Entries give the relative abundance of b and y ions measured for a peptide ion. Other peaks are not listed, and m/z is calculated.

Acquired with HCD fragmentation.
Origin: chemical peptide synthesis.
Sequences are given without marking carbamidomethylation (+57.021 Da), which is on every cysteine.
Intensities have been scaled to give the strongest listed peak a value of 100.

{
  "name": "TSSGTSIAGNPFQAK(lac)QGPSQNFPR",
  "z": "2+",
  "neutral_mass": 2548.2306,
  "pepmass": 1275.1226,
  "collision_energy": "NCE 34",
  "ions": {"175.119": [44, "y1"], "272.172": [55, "y2"], "419.240": [20, "y3"], "845.426": [44, "y7"], "902.448": [100, "y8"], "1030.506": [77, "y9"], "1230.623": [71, "y10"], "1301.660": [35, "y11"], "1429.718": [34, "y12"], "1673.839": [67, "y14"]}
}

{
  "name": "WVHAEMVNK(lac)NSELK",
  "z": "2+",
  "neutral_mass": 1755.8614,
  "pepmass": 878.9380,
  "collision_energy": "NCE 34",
  "ions": {"147.113": [72, "y1"], "260.197": [32, "y2"], "423.214": [100, "b3"], "476.271": [24, "y4"], "590.314": [26, "y5"], "623.294": [20, "b5"], "736.364": [71, "y12^2"], "754.334": [19, "b6"], "790.430": [22, "y6"], "904.473": [43, "y7"], "1003.542": [28, "y8"], "1134.582": [30, "y9"], "1263.625": [74, "y10"], "1334.662": [77, "y11"], "1471.721": [20, "y12"]}
}

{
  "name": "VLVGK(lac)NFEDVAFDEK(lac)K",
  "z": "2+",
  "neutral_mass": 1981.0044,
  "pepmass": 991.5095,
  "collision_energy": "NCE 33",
  "ions": {"147.113": [17, "y1"], "213.160": [100, "b2"], "312.228": [9, "b3"], "347.229": [54, "y2"], "369.250": [6, "b4"], "476.271": [25, "y3"], "569.366": [6, "b5"], "591.298": [42, "y4"], "683.409": [3, "b6"], "696.364": [3, "b12^2"], "738.367": [47, "y5"], "809.404": [68, "y6"], "830.477": [3, "b7"], "908.472": [32, "y7"], "1023.499": [37, "y8"], "1074.547": [4, "b9"], "1152.542": [36, "y9"], "1244.652": [2, "b11"], "1299.610": [37, "y10"], "1391.721": [6, "b12"], "1413.653": [48, "y11"], "1613.769": [7, "y12"], "1670.791": [26, "y13"], "1769.859": [8, "y14"]}
}

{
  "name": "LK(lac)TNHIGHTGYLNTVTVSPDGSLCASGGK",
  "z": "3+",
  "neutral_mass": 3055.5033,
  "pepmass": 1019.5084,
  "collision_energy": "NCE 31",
  "ions": {"147.113": [11, "y1"], "204.134": [1, "y2"], "261.156": [9, "y3"], "314.207": [16, "b2"], "348.188": [19, "y4"], "415.255": [7, "b3"], "419.225": [11, "y5"], "566.299": [11, "b10^2"], "647.831": [28, "b11^2"], "666.357": [7, "b5"], "668.314": [2, "y14^2"], "704.373": [39, "b12^2"], "761.394": [39, "b13^2"], "779.372": [12, "y8"], "779.441": [7, "b6"], "811.918": [100, "b14^2"], "836.393": [8, "y9"], "836.462": [1, "b7"], "861.452": [71, "b15^2"], "911.976": [32, "b16^2"], "961.510": [9, "b17^2"], "973.521": [10, "b8"], "991.978": [1, "y20^2"], "1005.026": [17, "b18^2"], "1053.553": [1, "b19^2"], "1074.569": [6, "b9"], "1131.591": [1, "b10"], "1183.093": [1, "b22^2"], "1294.654": [7, "b11"], "1407.738": [9, "b12"], "1427.195": [2, "b27^2"], "1521.781": [5, "b13"], "1922.013": [1, "b17"]}
}

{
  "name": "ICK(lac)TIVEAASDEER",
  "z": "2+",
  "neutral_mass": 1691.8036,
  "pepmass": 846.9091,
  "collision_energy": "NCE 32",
  "ions": {"175.119": [30, "y1"], "274.122": [1, "b2"], "304.162": [8, "y2"], "433.204": [18, "y3"], "474.238": [1, "b3"], "503.228": [1, "y9^2"], "548.231": [4, "y4"], "635.263": [10, "y5"], "706.300": [25, "y6"], "710.352": [1, "y12^2"], "777.337": [50, "y7"], "790.367": [1, "y13^2"], "906.380": [65, "y8"], "1005.448": [100, "y9"], "1058.555": [1, "b9"], "1118.532": [50, "y10"], "1219.580": [69, "y11"], "1389.657": [1, "b12"], "1419.696": [29, "y12"], "1518.699": [1, "b13"]}
}

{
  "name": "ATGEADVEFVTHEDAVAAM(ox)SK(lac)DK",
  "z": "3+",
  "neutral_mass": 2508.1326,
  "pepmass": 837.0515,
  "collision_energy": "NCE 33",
  "ions": {"147.113": [34, "y1"], "173.092": [96, "b2"], "230.114": [14, "b3"], "262.140": [28, "y2"], "359.156": [33, "b4"], "462.256": [30, "y3"], "549.288": [50, "y4"], "695.319": [30, "y12^2"], "696.323": [39, "y5"], "745.843": [36, "y13^2"], "767.360": [52, "y6"], "795.377": [13, "y14^2"], "838.398": [100, "y7"], "868.912": [26, "y15^2"], "933.433": [52, "y16^2"], "937.466": [29, "y8"], "982.967": [49, "y17^2"], "1008.503": [48, "y9"], "1019.468": [27, "b10"], "1040.481": [56, "y18^2"], "1075.999": [44, "y19^2"], "1123.530": [44, "y10"], "1124.507": [19, "b21^2"], "1169.031": [34, "y21^2"], "1252.573": [47, "y11"], "1389.631": [39, "y12"], "1490.679": [45, "y13"]}
}

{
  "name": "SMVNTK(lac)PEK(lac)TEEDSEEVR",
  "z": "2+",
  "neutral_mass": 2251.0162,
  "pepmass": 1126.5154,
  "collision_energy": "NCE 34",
  "ions": {"175.119": [39, "y1"], "219.080": [57, "b2"], "274.187": [41, "y2"], "318.148": [19, "b3"], "619.305": [48, "y5"], "734.332": [14, "y6"], "863.374": [19, "y7"], "992.417": [13, "y8"], "1093.464": [31, "y9"], "1519.676": [100, "y12"], "1720.758": [19, "b14"]}
}

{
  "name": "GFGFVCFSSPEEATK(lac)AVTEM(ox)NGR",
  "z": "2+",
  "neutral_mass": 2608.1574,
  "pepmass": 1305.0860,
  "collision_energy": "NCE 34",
  "ions": {"175.119": [33, "y1"], "205.097": [60, "b2"], "232.140": [24, "y2"], "262.119": [100, "b3"], "346.183": [32, "y3"], "409.187": [60, "b4"], "493.219": [12, "y4"], "508.255": [27, "b5"], "622.261": [34, "y5"], "723.309": [74, "y6"], "822.377": [30, "y7"], "893.415": [47, "y8"], "1194.578": [28, "y10"], "1265.615": [27, "y11"], "1620.753": [83, "y14"], "1707.785": [33, "y15"], "1794.817": [28, "y16"], "1941.886": [14, "y17"]}
}

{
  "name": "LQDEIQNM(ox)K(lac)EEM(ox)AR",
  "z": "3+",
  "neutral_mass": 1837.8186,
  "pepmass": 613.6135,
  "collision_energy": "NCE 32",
  "ions": {"175.119": [100, "y1"], "242.150": [40, "b2"], "246.156": [5, "y2"], "326.142": [3, "y5^2"], "357.177": [11, "b3"], "393.191": [8, "y3"], "426.200": [4, "y6^2"], "486.219": [24, "b4"], "499.718": [6, "y7^2"], "522.234": [23, "y4"], "556.739": [5, "y8^2"], "594.782": [3, "b9^2"], "599.304": [6, "b5"], "620.768": [3, "y9^2"], "651.277": [44, "y5"], "677.310": [2, "y10^2"], "723.824": [1, "b11^2"], "727.362": [6, "b6"], "741.832": [1, "y11^2"], "797.342": [2, "b12^2"], "851.393": [21, "y6"], "863.375": [1, "y13^2"], "988.440": [2, "b8"], "998.428": [13, "y7"], "1112.471": [5, "y8"], "1240.530": [3, "y9"]}
}

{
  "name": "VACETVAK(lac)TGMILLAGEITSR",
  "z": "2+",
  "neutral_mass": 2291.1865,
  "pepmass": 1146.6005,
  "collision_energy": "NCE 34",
  "ions": {"171.113": [6, "b2"], "175.119": [19, "y1"], "262.151": [6, "y2"], "363.199": [13, "y3"], "476.283": [19, "y4"], "605.325": [3, "y5"], "662.347": [31, "y6"], "733.384": [39, "y7"], "815.931": [2, "b15^2"], "846.468": [31, "y8"], "959.552": [39, "y9"], "1072.636": [21, "y10"], "1203.677": [13, "y11"], "1260.698": [75, "y12"], "1361.746": [100, "y13"], "1561.862": [49, "y14"], "1632.899": [73, "y15"], "1731.967": [15, "y16"], "1833.015": [7, "y17"]}
}

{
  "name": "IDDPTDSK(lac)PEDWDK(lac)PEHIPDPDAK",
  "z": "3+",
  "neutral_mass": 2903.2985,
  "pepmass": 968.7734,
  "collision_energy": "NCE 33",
  "ions": {"147.113": [9, "y1"], "218.150": [42, "y2"], "229.118": [9, "b2"], "333.177": [2, "y3"], "344.145": [14, "b3"], "430.230": [100, "y4"], "441.198": [3, "b4"], "542.246": [4, "b5"], "559.777": [3, "y10^2"], "642.309": [56, "y6"], "657.273": [6, "b6"], "659.836": [5, "y11^2"], "744.305": [4, "b7"], "755.393": [9, "y7"], "810.389": [4, "y13^2"], "867.902": [6, "y14^2"], "892.452": [4, "y8"], "944.421": [7, "b8"], "980.950": [37, "y16^2"], "1081.008": [4, "y17^2"], "1118.548": [28, "y10"], "1124.524": [2, "y18^2"], "1182.037": [4, "y19^2"], "1318.664": [9, "y11"], "1433.691": [5, "y12"], "1960.892": [4, "y16"]}
}

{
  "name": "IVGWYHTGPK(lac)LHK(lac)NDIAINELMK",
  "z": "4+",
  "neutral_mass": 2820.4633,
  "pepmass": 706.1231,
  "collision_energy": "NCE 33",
  "ions": {"147.113": [53, "y1"], "213.160": [72, "b2"], "270.181": [8, "b3"], "278.153": [48, "y2"], "391.237": [31, "y3"], "520.280": [14, "y4"], "634.323": [41, "y5"], "730.057": [6, "b18^3"], "735.056": [25, "y18^3"], "747.407": [23, "y6"], "749.390": [25, "y12^2"], "789.411": [15, "y19^3"], "818.444": [55, "y7"], "870.444": [100, "y21^3"], "903.467": [51, "y22^3"], "931.528": [20, "y8"], "945.979": [30, "b15^2"], "954.517": [19, "y15^2"], "983.027": [44, "y16^2"], "1033.551": [63, "y17^2"], "1038.039": [16, "b17^2"], "1046.555": [23, "y9"], "1102.081": [28, "y18^2"], "1160.598": [39, "y10"], "1183.612": [28, "y19^2"], "1211.621": [8, "b10"], "1360.714": [24, "y11"], "1497.773": [21, "y12"]}
}